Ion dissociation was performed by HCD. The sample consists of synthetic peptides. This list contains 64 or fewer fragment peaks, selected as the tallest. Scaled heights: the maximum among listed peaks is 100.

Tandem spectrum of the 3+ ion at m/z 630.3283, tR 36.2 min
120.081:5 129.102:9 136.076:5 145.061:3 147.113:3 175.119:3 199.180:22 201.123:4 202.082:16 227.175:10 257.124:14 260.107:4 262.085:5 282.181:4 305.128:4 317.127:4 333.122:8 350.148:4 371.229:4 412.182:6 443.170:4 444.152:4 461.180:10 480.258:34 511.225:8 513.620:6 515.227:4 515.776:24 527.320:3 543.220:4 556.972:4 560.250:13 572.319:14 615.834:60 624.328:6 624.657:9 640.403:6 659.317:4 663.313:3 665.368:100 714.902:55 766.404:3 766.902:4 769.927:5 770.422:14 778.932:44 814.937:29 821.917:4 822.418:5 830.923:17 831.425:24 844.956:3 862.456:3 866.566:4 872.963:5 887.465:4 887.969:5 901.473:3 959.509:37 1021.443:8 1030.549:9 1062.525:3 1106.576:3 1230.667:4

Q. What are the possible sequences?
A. SGGMQVVSLAPTC(cam)LQKGR (very high)

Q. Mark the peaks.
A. 145.061 b2, 175.119 y1, 201.123 internal-SL, 202.082 b3, 260.107 internal-MQ, 262.085 internal-TC(cam), 282.181 internal-LAP, 305.128 a4, 317.127 internal-GMQ, 333.122 b4, 371.229 internal-VSLA, 443.170 b5-H2O, 444.152 b5-NH3, 461.180 b5, 480.258 y8^2, 515.776 y9^2, 543.220 b6-NH3, 560.250 b6, 572.319 y10^2, 615.834 y11^2, 624.328 parent-H2O^3, 624.657 parent-NH3^3, 659.317 b7, 665.368 y12^2, 714.902 y13^2, 769.927 y14-H2O^2, 770.422 y14-NH3^2, 778.932 y14^2, 862.456 y7, 872.963 y16^2, 901.473 y17^2, 959.509 y8, 1030.549 y9, 1230.667 y11

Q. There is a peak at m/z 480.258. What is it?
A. m/z 480.258 corresponds to y8^2, i.e. the last 8 residues (PTCLQKGR), charge 2+.

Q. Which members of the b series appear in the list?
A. b2, b3, b4, b5, b6 and b7.

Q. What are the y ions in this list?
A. y1, y7, y8, y9, y10, y11, y12, y13, y14, y16 and y17.